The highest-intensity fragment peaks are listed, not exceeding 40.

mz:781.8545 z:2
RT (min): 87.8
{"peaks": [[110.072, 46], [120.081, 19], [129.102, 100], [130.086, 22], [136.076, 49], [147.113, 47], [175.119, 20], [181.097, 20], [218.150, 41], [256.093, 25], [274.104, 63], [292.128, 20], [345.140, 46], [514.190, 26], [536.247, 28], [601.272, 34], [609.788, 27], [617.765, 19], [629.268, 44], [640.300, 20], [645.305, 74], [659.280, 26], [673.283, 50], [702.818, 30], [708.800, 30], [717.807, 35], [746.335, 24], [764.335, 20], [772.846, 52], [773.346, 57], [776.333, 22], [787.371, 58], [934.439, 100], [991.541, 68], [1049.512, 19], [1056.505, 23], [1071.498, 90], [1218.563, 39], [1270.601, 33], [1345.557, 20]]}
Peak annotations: nothing assigned
Peptide: unknown
Observed mass: 1561.694 Da

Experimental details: The study covers Homo sapiens and Mus musculus. For digestion, trypsin was used. Tandem mass spectra were obtained on Q Exactive.